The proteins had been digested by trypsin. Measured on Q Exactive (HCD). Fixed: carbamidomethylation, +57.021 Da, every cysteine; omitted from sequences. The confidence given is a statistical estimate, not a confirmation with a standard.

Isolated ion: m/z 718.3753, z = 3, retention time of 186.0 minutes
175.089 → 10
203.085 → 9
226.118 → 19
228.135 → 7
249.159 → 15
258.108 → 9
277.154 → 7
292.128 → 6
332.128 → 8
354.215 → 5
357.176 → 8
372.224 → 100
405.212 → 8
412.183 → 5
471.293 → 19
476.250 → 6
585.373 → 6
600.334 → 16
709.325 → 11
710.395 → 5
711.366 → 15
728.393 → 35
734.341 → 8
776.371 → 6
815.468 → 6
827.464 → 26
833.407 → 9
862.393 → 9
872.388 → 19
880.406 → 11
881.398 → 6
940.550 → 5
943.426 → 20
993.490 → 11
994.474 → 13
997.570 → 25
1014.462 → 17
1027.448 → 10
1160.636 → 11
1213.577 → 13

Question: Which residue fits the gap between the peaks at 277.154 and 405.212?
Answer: Delta = 128.058; match: glutamine (Q) (residue mass 128.059).

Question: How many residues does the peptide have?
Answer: Number of residues: 19.

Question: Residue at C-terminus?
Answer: K (lysine).

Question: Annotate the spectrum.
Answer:
  372.224 y3
  728.393 y6
  827.464 y7
  997.570 y9
  471.293 y4
  226.118 int. PQ
  600.334 y5
  249.159 a2
  711.366 y6-NH3
  1213.577 b11
  880.406 b8
  1160.636 y10
  993.490 b9
  862.393 b8-H2O
  258.108 int. QE
  405.212 b3
  357.176 int. VQE
  734.341 b7-NH3
  277.154 b2
  228.135 int. VQ
  476.250 b4
  292.128 int. YQ
  940.550 y8
  354.215 y3-H2O

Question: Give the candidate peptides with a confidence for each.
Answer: IYQASTSELYGLVQEVPQK
Reliability: confident